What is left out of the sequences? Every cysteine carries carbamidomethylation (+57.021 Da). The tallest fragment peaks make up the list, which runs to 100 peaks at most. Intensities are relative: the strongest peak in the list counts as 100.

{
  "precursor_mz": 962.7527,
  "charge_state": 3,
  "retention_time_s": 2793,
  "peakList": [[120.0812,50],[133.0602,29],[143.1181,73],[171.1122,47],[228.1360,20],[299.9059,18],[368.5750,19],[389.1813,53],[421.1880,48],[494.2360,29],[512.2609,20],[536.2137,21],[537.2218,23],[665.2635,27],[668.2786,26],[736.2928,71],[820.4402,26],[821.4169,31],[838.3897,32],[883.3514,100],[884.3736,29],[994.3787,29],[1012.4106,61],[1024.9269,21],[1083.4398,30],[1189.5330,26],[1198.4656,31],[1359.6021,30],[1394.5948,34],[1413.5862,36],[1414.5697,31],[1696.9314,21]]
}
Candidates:
- VAGCEAIHPGYGFLSEN[+0.9840]AEFAEDCNK - 0.95
Modifications: deamidation on N17; Formula: C124H180N32O44S2; Mass error: +3.1 ppm; Bonds covered: 13 of 25; Protein: Biotin carboxylase (lpg2664, Q5ZS55); Neutral mass: 2885.236 Da
Explained peaks: imm F 120.0812 | a2 143.1181 | b2 171.1122 | b3 228.1360 | y3 421.1880 | y4 536.2137 | y5 665.2635 | y6 736.2928 | b8 838.3897 | y7 883.3514 | y8-H2O 994.3787 | y8 1012.4106 | y18^2+ 1024.9269 | y9 1083.4398 | y10 1198.4656 | b13 1359.6021 | y12 1414.5697

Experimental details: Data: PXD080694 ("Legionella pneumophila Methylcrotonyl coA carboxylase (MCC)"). Species in the dataset: Legionella pneumophila subsp. pneumophila and Legionella pneumophila subsp. pneumophila str. Philadelphia 1. Peptides were generated by digestion with trypsin. Instrument for these spectra: Orbitrap Exploris 240.